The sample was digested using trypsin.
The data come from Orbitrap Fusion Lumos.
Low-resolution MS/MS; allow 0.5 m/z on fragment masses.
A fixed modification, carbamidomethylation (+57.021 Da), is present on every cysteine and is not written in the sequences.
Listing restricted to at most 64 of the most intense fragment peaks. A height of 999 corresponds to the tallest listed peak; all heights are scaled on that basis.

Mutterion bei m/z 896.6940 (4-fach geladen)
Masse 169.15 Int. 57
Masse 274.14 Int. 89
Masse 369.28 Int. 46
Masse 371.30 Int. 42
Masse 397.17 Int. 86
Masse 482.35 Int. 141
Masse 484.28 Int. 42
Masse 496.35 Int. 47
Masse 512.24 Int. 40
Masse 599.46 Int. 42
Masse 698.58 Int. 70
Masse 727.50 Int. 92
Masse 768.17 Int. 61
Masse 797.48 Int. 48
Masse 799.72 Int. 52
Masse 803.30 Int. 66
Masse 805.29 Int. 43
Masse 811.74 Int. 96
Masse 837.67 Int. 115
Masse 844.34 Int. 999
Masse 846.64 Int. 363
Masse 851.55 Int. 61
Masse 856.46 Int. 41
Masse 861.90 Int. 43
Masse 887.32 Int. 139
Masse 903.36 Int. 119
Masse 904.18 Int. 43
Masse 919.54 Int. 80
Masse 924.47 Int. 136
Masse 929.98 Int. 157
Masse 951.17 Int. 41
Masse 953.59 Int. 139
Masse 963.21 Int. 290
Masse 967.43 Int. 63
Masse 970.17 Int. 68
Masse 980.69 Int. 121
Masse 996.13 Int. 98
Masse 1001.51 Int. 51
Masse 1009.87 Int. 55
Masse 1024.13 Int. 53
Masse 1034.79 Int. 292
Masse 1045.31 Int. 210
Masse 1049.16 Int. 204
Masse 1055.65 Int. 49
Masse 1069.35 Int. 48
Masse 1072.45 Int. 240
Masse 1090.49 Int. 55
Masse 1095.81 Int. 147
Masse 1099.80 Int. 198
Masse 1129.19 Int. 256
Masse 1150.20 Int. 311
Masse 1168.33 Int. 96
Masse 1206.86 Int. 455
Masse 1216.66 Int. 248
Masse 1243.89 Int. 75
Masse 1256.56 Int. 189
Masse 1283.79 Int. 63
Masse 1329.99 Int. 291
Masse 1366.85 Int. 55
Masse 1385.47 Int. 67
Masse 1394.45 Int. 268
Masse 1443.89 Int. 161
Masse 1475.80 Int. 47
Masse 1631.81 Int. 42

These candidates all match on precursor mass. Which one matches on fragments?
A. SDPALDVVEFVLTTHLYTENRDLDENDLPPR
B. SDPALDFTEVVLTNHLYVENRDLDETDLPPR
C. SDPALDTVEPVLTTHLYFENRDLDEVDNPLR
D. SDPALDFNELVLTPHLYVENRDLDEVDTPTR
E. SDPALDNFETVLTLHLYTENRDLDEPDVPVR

A = SDPALDVVEFVLTTHLYTENRDLDENDLPPR.

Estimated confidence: 99%
Fragment ions: 1206.86 -> y20++; 1150.20 -> y19++; 1329.99 -> y22++; 963.21 -> y24+++; 1394.45 -> y23++; 1049.16 -> y17++; 1099.80 -> y18++; 1256.56 -> y21++; 1443.89 -> y24++; 929.98 -> y23+++; 1095.81 -> y28+++; 482.35 -> y4; 980.69 -> y16++; 996.13 -> y25+++; 727.50 -> y12++ or y18-H2O+++; 698.58 -> b7; 1090.49 -> y18-H2O++; 1001.51 -> b18++; 1055.65 -> b10-H2O; 797.48 -> b8; 369.28 -> y3; 599.46 -> b6; 484.28 -> b5; 371.30 -> b4; 951.17 -> b17++